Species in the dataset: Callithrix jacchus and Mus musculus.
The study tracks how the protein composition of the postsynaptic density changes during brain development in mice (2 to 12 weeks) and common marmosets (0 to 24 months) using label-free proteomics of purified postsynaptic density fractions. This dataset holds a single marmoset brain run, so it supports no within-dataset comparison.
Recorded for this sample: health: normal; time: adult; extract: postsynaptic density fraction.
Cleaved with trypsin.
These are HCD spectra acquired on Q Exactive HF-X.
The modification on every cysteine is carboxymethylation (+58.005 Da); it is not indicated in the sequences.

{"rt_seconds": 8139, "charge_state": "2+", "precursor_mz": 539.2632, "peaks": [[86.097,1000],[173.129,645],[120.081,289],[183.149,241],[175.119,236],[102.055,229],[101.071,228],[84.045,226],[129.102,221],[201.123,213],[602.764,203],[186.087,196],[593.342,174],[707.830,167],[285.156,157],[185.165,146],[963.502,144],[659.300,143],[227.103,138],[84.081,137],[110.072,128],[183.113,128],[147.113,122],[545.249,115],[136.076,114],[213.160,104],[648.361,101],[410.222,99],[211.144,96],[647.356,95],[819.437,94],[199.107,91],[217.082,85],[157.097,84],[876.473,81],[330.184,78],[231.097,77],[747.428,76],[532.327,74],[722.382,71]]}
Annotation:
y1 +R: 175.119
y5: 593.342
y6 +E: 722.382
y7 +P: 819.437
y7(2+): 410.222
a1: 102.055
a2: 231.097
Imm-E-H2O: 84.045
Imm-F: 120.081
Assignment: EEPEFVTAR, probability 0.99
Modified residues: none
Theoretical neutral mass: 1076.5138 Da
Mass error: -1.8 ppm
Share of listed intensity explained: 21%
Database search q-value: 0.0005
Neutral mass: 1076.512 Da